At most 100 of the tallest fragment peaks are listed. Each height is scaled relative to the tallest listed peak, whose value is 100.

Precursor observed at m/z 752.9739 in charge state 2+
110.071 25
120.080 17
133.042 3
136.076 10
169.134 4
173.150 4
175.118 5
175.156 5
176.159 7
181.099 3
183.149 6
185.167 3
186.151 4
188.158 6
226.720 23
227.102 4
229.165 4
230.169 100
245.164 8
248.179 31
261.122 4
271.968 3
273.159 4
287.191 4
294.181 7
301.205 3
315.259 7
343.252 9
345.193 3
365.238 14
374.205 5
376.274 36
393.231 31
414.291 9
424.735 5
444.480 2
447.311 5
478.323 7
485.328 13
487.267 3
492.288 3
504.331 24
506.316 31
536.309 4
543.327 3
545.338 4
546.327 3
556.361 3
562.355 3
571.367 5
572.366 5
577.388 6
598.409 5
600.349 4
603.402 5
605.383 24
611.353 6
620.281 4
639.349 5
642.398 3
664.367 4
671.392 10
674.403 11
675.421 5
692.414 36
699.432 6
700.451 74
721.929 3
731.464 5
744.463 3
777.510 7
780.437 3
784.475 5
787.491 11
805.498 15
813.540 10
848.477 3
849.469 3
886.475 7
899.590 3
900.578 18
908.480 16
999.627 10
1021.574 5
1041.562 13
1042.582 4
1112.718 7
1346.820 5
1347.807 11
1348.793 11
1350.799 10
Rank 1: [TMT6plex]-YLVSLPVGAK[TMT6plex]
Estimated probability: 99%
Mods: a TMT 6/10/11-plex tag on the N-terminus and a TMT 6/10/11-plex tag on K10
Calculated mass: 1503.9430 Da
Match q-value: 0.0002
Measured neutral mass: 1503.933 Da
Annotation: 230.169 -> cleaved tag; 700.451 -> y5; 692.414 -> b4; 376.274 -> y1; 393.231 -> b1; 506.316 -> b2; 605.383 -> b3; 504.331 -> y3; 805.498 -> b5; 365.238 -> a1; 787.491 -> b5-H2O; 674.403 -> b4-H2O; 813.540 -> y6; 136.076 -> imm Y; 999.627 -> y8; 777.510 -> a5; 478.323 -> a2; 1112.718 -> y9; 577.388 -> a3; 603.402 -> y4; 447.311 -> y2; 744.463 -> prec-NH3++

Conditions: The sample was taken from Arabidopsis thaliana. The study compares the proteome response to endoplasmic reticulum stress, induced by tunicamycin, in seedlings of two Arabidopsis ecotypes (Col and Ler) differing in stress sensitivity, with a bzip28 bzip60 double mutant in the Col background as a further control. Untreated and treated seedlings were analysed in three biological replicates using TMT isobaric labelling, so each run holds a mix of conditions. Recorded for this sample: material: whole seedlings. The sample was digested using trypsin. MS instrument: Q Exactive | fragmentation: HCD.